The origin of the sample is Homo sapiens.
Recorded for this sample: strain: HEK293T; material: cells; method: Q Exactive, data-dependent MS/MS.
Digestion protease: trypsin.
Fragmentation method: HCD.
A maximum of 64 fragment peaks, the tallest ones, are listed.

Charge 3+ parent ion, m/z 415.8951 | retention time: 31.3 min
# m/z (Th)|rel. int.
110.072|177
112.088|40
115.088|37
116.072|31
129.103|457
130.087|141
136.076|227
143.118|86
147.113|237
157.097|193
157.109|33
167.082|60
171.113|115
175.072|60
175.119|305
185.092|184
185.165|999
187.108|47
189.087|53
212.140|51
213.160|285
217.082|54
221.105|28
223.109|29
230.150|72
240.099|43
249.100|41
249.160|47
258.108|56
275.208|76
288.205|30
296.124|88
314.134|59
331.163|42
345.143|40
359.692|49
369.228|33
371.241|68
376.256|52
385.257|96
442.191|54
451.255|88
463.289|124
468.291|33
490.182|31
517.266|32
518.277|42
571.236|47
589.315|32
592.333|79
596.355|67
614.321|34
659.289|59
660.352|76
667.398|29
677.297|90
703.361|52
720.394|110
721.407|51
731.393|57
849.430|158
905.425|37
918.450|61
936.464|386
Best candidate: VLPSEQESTKK
Probability: 99%
Theoretical neutral mass: 1244.6612 Da | Precursor error: +1.8 ppm | Backbone bonds with an ion: 9 of 10 | Protein: Remodeling and spacing factor 1 (RSF1, Q96T23) | Residues: 1329-1339 | Protein's organism: Homo sapiens | Observed mass: 1244.663 Da
Peak identities: 147.11 is y_1+; 275.21 is y_2+; 376.26 is y_3+; 463.29 is y_4+; 592.33 is y_5+; 720.39 is y_6+; 849.43 is y_7+; 936.46 is y_8+; 517.27 is y_9++; 213.16 is b_2+; 129.10 is y_1-H2O+; 130.09 is y_1-NH3+; 703.36 is y_6-NH3+; 918.45 is y_8-H2O+; 185.17 is a_2+; 157.10 is int. PS-CO; 167.08 is int. PS-H2O; 185.09 is int. PS; 189.09 is int. ST; 212.14 is int. TK-H2O; 217.08 is int. SE; 230.15 is int. TK; 240.10 is int. EQ-H2O; 258.11 is int. EQ; 296.12 is int. PSE-H2O; 314.13 is int. PSE; 345.14 is int. SEQ; 442.19 is int. PSEQ; 571.24 is int. PSEQE